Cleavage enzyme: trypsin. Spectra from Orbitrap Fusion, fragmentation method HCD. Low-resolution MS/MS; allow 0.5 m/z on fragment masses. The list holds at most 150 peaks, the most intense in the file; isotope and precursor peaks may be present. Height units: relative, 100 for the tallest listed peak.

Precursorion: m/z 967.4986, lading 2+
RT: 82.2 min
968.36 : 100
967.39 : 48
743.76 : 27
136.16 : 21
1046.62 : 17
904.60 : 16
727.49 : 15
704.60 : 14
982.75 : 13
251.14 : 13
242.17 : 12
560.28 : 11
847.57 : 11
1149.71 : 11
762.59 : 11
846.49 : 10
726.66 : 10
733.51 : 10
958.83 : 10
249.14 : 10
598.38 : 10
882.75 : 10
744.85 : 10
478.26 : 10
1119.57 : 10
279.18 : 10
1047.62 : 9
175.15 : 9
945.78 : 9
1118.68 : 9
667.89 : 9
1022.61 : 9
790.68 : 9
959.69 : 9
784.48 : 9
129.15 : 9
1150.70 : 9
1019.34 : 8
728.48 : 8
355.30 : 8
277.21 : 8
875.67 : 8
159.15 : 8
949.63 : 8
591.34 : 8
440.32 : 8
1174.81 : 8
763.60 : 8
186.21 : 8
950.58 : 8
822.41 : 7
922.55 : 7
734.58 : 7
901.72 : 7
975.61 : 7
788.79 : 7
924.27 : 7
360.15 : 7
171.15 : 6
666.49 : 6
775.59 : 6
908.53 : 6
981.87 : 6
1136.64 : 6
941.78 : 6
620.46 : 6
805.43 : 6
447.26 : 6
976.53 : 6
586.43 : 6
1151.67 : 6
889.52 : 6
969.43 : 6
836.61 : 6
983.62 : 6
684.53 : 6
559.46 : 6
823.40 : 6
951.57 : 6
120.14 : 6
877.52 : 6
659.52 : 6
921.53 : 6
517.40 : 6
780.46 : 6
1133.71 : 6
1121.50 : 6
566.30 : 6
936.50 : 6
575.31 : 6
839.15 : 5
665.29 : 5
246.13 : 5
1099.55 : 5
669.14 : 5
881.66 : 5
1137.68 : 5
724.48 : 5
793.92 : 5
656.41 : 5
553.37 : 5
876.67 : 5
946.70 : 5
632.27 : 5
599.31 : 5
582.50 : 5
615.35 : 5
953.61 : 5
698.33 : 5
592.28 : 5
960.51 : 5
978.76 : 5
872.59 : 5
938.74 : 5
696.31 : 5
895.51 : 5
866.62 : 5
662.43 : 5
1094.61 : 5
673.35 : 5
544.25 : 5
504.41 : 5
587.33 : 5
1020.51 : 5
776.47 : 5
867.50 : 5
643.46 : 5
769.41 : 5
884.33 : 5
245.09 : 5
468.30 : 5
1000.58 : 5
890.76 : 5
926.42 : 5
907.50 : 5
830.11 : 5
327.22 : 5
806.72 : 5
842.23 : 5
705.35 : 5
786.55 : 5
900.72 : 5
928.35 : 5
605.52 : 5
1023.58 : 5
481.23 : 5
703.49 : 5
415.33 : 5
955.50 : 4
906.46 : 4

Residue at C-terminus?
R, that is, arginine.

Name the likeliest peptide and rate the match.
GLALLDDTLTHWHTNAR (firm, 99%)

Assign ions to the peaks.
| m/z | ion |
|---|---|
| 175.15 | y1 +R |
| 246.13 | y2 +A |
| 360.15 | y3 +N |
| 598.38 | y5 +HT |
| 784.48 | y6 +W |
| 921.53 | y7 +H |
| 1022.61 | y8 +T |
| 790.68 | y13++ |
| 882.75 | y15++ +AL |
| 171.15 | b2 +GL |
| 242.17 | b3 +A |
| 355.30 | b4 +L |
| 468.30 | b5 +L |
| 698.33 | b7 +DD |
| 327.22 | a4 |
| 440.32 | a5 |
| 958.83 | prec-H2O++ |
| 159.15 | Imm-W |
| 599.31 | y5 isotope |
| 1023.58 | y8 isotope |